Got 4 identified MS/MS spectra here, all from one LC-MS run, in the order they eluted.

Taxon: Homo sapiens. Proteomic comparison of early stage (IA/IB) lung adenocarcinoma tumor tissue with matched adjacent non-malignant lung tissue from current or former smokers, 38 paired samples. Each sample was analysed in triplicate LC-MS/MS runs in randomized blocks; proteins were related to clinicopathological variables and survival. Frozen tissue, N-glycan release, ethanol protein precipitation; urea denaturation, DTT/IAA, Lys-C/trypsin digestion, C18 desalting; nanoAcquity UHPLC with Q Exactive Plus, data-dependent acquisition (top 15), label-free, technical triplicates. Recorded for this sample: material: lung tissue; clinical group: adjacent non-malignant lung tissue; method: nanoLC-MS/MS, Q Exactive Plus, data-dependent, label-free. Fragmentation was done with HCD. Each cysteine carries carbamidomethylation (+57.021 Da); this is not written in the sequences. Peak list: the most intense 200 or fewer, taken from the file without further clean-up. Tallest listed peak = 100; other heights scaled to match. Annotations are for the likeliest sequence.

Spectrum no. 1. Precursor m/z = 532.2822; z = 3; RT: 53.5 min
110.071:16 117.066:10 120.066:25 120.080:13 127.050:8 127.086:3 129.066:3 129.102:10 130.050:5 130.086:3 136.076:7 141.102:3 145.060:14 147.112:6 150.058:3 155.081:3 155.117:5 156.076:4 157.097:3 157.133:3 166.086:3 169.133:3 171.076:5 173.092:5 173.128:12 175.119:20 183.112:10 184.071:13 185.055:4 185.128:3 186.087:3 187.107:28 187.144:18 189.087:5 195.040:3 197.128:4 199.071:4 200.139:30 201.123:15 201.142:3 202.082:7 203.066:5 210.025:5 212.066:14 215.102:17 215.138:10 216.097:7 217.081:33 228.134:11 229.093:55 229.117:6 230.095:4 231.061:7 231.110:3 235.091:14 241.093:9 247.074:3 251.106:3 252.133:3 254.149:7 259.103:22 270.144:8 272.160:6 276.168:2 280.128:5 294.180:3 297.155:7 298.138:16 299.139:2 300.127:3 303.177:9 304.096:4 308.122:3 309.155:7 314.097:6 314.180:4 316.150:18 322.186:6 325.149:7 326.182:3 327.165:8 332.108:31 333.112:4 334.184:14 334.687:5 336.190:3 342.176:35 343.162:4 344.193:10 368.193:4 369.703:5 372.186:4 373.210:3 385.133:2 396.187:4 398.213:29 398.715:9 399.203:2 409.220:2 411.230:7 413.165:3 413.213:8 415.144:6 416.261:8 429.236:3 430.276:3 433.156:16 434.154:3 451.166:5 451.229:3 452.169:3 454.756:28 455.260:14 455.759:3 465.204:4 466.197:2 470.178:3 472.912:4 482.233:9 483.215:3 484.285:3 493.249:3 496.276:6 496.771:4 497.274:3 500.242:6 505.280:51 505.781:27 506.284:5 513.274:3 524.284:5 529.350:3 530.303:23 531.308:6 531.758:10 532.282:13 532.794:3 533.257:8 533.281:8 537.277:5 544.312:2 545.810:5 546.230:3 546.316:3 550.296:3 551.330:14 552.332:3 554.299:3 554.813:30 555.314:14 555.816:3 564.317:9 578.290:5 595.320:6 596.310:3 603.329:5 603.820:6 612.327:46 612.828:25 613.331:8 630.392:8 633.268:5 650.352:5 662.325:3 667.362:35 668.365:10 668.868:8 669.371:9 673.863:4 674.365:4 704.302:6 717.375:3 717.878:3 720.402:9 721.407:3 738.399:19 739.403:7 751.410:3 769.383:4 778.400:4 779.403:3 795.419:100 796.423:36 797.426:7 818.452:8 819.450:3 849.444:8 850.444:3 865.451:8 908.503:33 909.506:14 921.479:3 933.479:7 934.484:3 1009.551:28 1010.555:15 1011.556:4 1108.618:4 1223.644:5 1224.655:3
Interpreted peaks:
175.12 y1 +R
303.18 y2 +Q
416.26 y3 +I
530.30 y4 +N
667.36 y5 +H
334.18 y5++
738.40 y6 +A
369.70 y6++
795.42 y7 +G
398.21 y7++
908.50 y8 +L
454.76 y8++
1009.55 y9 +T
505.28 y9++
1108.62 y10 +V
554.81 y10++
1223.64 y11 +N(+0.98)
612.33 y11++
145.06 b2 +GS
259.10 b3 +N
372.19 b4 +I
513.27 y4-NH3
778.40 y7-NH3
496.28 y9-H2O++
496.77 y9-NH3++
545.81 y10-H2O++
603.82 y11-NH3++
717.38 y13-NH3++
127.05 b2-H2O
241.09 b3-H2O
117.07 a2
231.11 a3
344.19 a4
532.28 parent+++
129.07 int(GA)
173.13 int(VT-CO)
183.11 int(VT-H2O)
184.07 int(SN-H2O)
187.11 int(N(+0.98)V-CO)
187.14 int(TL-CO)
197.13 int(TL-H2O)
200.14 int(NI-CO)
201.12 int(VT)
202.08 int(SN)
215.10 int(N(+0.98)V)
215.14 int(TL)
228.13 int(NI)
229.12 int(IN(+0.98))
254.15 int(TLG-H2O)
272.16 int(TLG)
298.14 int(N(+0.98)VT-H2O)
316.15 int(N(+0.98)VT)
343.16 int(NIN(+0.98))
429.24 int(IN(+0.98)VT)
493.25 int(HNIQ)
110.07 immonium H
201.14 int(NI-CO) iso1
299.14 int(N(+0.98)VT-H2O) iso1
334.69 y5++ iso1
398.72 y7++ iso1
455.26 y8++ iso1
455.76 y8++ iso2
497.27 y9-NH3++ iso1
505.78 y9++ iso1
506.28 y9++ iso2
531.31 y4 iso1
546.32 y10-H2O++ iso1
555.31 y10++ iso1
555.82 y10++ iso2
612.83 y11++ iso1
613.33 y11++ iso2
668.37 y5 iso1
669.37 y5 iso2
717.88 y13-NH3++ iso1
739.40 y6 iso1
779.40 y7-NH3 iso1
796.42 y7 iso1
797.43 y7 iso2
909.51 y8 iso1
1010.56 y9 iso1
1011.56 y9 iso2
1224.66 y11 iso1
Top hit: GSNIN(+0.98)VTLGAHNIQR [very strong, 99%]
Precursor error: +1.5 ppm
Bond coverage: 13 of 14
Stretches of unproven order: G1-S2

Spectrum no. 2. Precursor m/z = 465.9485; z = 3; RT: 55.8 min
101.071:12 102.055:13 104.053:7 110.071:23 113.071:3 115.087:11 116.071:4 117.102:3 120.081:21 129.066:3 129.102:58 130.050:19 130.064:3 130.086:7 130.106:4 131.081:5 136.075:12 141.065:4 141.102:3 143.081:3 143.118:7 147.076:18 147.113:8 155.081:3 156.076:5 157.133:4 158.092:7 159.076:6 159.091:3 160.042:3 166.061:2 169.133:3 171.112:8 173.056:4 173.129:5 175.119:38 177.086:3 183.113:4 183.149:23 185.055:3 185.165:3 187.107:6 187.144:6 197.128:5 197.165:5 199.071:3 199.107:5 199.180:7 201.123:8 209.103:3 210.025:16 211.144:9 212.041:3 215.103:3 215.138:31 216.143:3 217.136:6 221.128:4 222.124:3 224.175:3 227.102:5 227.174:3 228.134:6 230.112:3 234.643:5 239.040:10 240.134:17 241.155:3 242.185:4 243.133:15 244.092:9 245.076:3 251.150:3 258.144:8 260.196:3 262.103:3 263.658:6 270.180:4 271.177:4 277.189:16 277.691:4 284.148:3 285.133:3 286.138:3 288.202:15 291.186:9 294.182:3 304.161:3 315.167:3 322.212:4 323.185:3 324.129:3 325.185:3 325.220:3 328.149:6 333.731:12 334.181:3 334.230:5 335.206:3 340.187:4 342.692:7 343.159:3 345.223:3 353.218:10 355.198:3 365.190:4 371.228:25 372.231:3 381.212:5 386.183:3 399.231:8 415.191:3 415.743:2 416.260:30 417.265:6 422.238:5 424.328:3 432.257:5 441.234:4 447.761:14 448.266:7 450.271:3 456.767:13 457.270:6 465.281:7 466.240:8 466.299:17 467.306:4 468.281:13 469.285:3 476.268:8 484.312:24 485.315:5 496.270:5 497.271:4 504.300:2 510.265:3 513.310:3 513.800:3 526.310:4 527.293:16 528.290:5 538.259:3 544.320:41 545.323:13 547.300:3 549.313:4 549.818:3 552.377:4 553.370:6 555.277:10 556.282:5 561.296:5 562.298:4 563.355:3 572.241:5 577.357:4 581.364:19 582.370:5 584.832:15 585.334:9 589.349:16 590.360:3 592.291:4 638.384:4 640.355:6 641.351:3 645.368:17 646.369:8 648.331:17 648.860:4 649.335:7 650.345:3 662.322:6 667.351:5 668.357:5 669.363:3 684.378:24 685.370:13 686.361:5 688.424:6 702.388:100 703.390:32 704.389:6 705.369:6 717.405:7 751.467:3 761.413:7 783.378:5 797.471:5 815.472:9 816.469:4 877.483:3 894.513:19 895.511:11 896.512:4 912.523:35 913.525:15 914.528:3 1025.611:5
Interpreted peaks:
175.12 y1 +R
288.20 y2 +I
416.26 y3 +Q
544.32 y4 +Q
645.37 y5 +T
323.19 y5++
702.39 y6 +G
815.47 y7 +I
912.52 y8 +P
456.77 y8++
1025.61 y9 +L
513.31 y9++
577.36 y10++ +K
243.13 b2 +LE
371.23 b3 +K
484.31 b4 +L
581.36 b5 +P
291.19 b5++
751.47 b7 +IG
158.09 y1-NH3
271.18 y2-NH3
399.23 y3-NH3
526.31 y4-H2O
527.29 y4-NH3
684.38 y6-H2O
342.69 y6-H2O++
894.51 y8-H2O
447.76 y8-H2O++
504.30 y9-H2O++
353.22 b3-H2O
563.36 b5-H2O
215.14 a2
553.37 a5
131.08 int(GT-CO)
141.07 int(GT-H2O)
143.12 int(IG-CO)
159.08 int(GT)
171.11 int(IG)
183.15 int(LP-CO)
211.14 int(LP)
230.11 int(TQ)
240.13 int(EK-H2O)
242.19 int(KL)
258.14 int(EK)
415.19 int(GTQQ)
468.28 int(EKLP)
497.27 int(PIGTQ)
101.07 immonium Q
102.06 immonium E
216.14 a2 iso1
372.23 b3 iso1
417.27 y3 iso1
448.27 y8-H2O++ iso1
457.27 y8++ iso1
469.29 int(EKLP) iso1
485.32 b4 iso1
545.32 y4 iso1
582.37 b5 iso1
646.37 y5 iso1
703.39 y6 iso1
704.39 y6 iso2
816.47 y7 iso1
895.51 y8-H2O iso1
896.51 y8-H2O iso2
913.53 y8 iso1
914.53 y8 iso2
Top hit: LEKLPIGTQQIR [very strong, 99%]
Precursor error: -0.6 ppm
Bond coverage: 10 of 11
Stretches of unproven order: L1-E2

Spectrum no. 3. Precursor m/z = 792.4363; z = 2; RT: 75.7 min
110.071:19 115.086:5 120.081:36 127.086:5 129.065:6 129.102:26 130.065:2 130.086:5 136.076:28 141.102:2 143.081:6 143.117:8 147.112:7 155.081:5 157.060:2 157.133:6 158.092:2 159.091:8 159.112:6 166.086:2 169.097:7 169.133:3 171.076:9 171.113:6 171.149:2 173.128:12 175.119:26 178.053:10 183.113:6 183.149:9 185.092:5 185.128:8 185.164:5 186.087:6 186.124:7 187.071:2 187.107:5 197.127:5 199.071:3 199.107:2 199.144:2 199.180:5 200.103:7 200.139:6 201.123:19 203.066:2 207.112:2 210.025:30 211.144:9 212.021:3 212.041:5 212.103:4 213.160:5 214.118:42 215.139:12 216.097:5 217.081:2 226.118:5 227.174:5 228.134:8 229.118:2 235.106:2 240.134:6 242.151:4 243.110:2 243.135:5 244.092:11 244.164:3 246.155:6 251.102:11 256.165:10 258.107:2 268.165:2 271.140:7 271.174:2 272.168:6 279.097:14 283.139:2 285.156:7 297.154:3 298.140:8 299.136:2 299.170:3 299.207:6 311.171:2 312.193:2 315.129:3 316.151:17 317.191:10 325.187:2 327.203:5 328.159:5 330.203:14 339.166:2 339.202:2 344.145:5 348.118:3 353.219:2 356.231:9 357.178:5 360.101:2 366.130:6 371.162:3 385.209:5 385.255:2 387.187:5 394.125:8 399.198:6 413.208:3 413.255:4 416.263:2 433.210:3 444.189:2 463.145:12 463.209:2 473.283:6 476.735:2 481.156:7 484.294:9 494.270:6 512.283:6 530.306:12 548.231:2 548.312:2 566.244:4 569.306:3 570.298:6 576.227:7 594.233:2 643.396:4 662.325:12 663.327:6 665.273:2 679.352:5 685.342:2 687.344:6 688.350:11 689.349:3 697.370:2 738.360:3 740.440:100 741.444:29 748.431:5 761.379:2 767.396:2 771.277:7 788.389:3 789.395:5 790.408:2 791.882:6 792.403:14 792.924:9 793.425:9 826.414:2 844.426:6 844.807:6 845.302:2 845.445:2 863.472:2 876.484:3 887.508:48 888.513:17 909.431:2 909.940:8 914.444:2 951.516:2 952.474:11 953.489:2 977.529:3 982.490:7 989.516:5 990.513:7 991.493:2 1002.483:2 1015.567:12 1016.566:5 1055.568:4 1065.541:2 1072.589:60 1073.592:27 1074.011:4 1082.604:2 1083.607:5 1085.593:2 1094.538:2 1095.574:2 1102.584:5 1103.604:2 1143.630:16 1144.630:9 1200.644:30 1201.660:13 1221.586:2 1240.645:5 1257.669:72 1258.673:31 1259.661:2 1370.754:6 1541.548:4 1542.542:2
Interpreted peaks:
175.12 y1 +R
246.16 y2 +A
317.19 y3 +A
416.26 y4 +V
473.28 y5 +G
530.31 y6 +G
740.44 y8 +PL
887.51 y9 +F
1015.57 y10 +Q
1072.59 y11 +G
1143.63 y12 +A
1200.64 y13 +G
1257.67 y14 +G
1370.75 y15 +L
214.12 b3 +GGV
327.20 b4 +L
512.28 b7 +GGA
569.31 b8 +G
697.37 b9 +Q
844.43 b10 +F
158.09 y1-NH3
1055.57 y11-NH3
1240.65 y14-NH3
494.27 b7-H2O
679.35 b9-H2O
826.41 b10-H2O
186.12 a3
299.21 a4
115.09 int(AA-CO)
129.07 int(GA)
143.08 int(AA)
143.12 int(LG-CO)
171.11 int(LG)
183.15 int(PL-CO)
185.16 int(VL-CO)
186.09 int(GQ)
211.14 int(PL)
213.16 int(VL)
228.13 int(LGG)
242.15 int(VAA)
243.11 int(GGAG)
268.17 int(PLG)
285.16 int(GGVA)
299.17 int(LGGA)
325.19 int(PLGG)
120.08 immonium F
741.44 y8 iso1
888.51 y9 iso1
1016.57 y10 iso1
1073.59 y11 iso1
1144.63 y12 iso1
1258.67 y14 iso1
Top hit: GGVLGGAGQFPLGGVAAR [very strong, 99%]
Precursor error: +0.0 ppm
Bond coverage: 14 of 17
Stretches of unproven order: G1-V3, P11-L12

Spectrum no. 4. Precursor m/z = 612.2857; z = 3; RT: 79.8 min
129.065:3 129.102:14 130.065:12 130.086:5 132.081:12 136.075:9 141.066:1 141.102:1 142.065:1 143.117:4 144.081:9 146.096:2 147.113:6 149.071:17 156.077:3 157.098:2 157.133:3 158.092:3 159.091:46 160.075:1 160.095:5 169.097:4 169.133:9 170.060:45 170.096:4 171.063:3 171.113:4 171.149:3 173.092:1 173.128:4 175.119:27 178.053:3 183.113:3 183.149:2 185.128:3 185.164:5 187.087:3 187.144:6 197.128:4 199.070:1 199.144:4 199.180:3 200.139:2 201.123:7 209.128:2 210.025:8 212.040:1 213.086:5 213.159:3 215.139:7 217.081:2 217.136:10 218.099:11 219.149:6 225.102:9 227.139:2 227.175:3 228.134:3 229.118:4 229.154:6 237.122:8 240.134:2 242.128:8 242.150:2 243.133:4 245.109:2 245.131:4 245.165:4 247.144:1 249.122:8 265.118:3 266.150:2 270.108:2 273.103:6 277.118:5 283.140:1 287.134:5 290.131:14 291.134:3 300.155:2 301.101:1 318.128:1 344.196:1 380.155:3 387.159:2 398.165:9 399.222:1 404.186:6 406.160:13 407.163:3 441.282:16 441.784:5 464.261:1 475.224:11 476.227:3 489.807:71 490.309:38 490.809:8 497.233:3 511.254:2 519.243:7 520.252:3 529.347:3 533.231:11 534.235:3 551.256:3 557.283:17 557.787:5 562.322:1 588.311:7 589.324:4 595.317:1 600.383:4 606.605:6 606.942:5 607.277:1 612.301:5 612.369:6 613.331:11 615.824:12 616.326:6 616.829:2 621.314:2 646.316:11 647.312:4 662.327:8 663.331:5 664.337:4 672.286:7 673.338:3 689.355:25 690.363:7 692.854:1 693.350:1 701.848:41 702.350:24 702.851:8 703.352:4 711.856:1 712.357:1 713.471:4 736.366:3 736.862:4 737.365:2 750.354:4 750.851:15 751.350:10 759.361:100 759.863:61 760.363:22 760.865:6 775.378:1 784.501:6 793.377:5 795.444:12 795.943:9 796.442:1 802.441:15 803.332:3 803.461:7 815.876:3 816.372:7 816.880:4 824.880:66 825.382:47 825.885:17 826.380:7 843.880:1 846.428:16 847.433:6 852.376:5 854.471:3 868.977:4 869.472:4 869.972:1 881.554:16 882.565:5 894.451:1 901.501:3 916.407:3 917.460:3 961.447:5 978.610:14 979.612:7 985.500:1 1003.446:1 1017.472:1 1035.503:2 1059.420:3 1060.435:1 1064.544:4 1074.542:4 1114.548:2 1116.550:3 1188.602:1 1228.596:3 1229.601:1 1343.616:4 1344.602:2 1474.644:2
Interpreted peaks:
175.12 y1 +R
404.19 y3 +ND
533.23 y4 +E
646.32 y5 +L
846.43 y7 +SL
1074.54 y9 +ID
615.82 y10++ +R
673.34 y11++ +D
701.85 y12++ +G
759.36 y13++ +N(+0.98)
824.88 y14++ +M
318.13 b2 +WM
158.09 y1-NH3
387.16 y3-NH3
750.35 y13-H2O++
750.85 y13-NH3++
815.88 y14-H2O++
816.37 y14-NH3++
1059.42 b9-NH3
290.13 a2
606.61 parent-NH3+++
159.09 immonium W
160.10 immonium W iso1
291.13 a2 iso1
534.24 y4 iso1
606.94 parent-NH3+++ iso1
607.28 parent-NH3+++ iso2
616.33 y10++ iso1
616.83 y10++ iso2
702.35 y12++ iso1
702.85 y12++ iso2
703.35 y12++ iso3
751.35 y13-NH3++ iso1
759.86 y13++ iso1
760.36 y13++ iso2
760.87 y13++ iso3
816.88 y14-NH3++ iso1
825.38 y14++ iso1
825.89 y14++ iso2
826.38 y14++ iso3
847.43 y7 iso1
Top hit: WMN(+0.98)GDRIDSLLENDR [very strong, 99%]
Precursor error: +2.0 ppm
Bond coverage: 11 of 14
Stretches of unproven order: I7-D8, S9-L10, N13-D14